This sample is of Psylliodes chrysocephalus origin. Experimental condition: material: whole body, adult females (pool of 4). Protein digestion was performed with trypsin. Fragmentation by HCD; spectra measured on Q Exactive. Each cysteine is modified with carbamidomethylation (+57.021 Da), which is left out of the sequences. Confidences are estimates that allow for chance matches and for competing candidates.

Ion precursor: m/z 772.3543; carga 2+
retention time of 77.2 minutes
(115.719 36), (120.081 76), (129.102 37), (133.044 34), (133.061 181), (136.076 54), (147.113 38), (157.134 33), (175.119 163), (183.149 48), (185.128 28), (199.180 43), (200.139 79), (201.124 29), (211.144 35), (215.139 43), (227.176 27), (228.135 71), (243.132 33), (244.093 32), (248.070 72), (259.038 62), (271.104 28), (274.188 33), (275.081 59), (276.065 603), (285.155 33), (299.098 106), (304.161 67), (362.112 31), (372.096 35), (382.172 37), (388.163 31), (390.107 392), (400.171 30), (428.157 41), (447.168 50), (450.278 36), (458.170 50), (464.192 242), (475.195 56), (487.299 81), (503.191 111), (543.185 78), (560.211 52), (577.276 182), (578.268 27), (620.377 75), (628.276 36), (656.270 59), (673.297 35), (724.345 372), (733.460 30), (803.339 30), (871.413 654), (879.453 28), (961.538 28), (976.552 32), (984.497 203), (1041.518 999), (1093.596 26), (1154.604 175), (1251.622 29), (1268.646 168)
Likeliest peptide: DCNLGLFFICER
ID confidence: 0.99
PTMs: only the fixed ones | Molecular formula: C67H102N18O20S2 | Calculated mass: 1542.6959 Da | Precursor mass error: -1.2 ppm | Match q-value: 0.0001 | From protein: C-type lectin domain-containing protein (PSYICH_LOCUS3182, A0A9P0CPQ3) | Protein positions: 165-176 | Protein's organism: Psylliodes chrysocephalus | Precursor neutral mass: 1542.694 Da
What each peak is: 120.081 [immonium F], 133.044 [immonium C(cam)], 175.119 [y1], 200.139 [internal NL-CO], 228.135 [internal NL], 248.070 [a2], 275.081 [internal CN], 276.065 [b2], 285.155 [internal NLG], 304.161 [y2], 362.112 [a3], 372.096 [b3-H2O], 388.163 [internal CNL], 390.107 [b3], 447.168 [y3-NH3], 464.192 [y3], 475.195 [a4], 503.191 [b4], 543.185 [b5-NH3], 560.211 [b5], 577.276 [y4], 656.270 [b6-NH3], 673.297 [b6], 724.345 [y5], 803.339 [b7-NH3], 871.413 [y6], 984.497 [y7], 1041.518 [y8], 1154.604 [y9], 1251.622 [y10-NH3], 1268.646 [y10]